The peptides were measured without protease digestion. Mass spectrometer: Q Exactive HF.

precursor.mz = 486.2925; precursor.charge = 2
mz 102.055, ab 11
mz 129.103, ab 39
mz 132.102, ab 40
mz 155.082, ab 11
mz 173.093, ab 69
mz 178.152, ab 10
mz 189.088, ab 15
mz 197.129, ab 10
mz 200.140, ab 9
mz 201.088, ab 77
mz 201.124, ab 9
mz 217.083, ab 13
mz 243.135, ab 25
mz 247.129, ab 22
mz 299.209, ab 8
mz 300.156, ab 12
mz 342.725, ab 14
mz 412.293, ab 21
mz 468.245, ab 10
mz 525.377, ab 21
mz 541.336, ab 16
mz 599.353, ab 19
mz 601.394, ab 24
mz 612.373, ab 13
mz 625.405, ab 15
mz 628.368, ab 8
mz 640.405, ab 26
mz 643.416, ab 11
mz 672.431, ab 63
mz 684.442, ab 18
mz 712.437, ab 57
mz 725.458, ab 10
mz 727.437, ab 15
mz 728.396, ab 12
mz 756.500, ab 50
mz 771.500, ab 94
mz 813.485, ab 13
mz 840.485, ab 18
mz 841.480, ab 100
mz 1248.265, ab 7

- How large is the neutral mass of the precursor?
  970.570 Da, where the mass equals 2 times (m/z − 1.00728).

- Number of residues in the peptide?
  Residue count: 9.

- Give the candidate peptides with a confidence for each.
  AEVAKLLDL
Confidence: high, 99%

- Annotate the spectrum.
  immonium E 102.055, y1 132.102, a2 173.093, int. AK 200.140, b2 201.088, y2 247.129, int. VAK 299.209, b3 300.156, int. VAKL 412.293, y5 601.394, b6 612.373, y6 672.431, b7 725.458, y7 771.500, b8 840.485

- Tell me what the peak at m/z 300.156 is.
  Ion b3 is the peak at m/z 300.156: the first 3 residues (AEV), charge 1+.

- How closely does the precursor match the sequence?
  Theoretical m/z = 486.2922, thus error = +0.6 ppm.

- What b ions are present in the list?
  b2, b3, b6, b7 and b8.